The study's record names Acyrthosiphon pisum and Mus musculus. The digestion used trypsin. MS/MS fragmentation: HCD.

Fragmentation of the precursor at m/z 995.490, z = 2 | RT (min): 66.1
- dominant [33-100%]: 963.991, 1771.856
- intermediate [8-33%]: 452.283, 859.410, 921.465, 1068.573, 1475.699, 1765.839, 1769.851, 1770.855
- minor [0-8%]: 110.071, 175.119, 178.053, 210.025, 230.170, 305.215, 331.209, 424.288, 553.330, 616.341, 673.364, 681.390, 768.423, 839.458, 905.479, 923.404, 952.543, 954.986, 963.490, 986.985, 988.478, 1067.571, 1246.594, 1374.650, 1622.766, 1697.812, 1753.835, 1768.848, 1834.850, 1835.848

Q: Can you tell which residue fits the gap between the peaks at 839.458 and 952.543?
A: Difference 113.085, in line with leucine or isoleucine (L/I) (residue mass 113.084).

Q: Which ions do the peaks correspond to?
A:
175.119 → y1
331.209 → y3
616.341 → y6
923.404 → y8
452.283 → b1
553.330 → b2
681.390 → b3
768.423 → b4
839.458 → b5
952.543 → b6
1067.571 → b7
859.410 → y8-CH4SO
424.288 → a1
963.490 → p-CH4SO^2+
986.985 → p-NH3^2+
305.215 → tag ion
1068.573 → b7 isotope

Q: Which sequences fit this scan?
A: (tmtpro)-FTQSALDC(cam)M(ox)GVEVGR 0.99

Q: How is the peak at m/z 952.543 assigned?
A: You are looking at b6 at m/z 952.543, which corresponds to the first 6 residues (FTQSAL), charge 1+.

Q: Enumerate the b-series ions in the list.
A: b1, b2, b3, b4, b5, b6 and b7.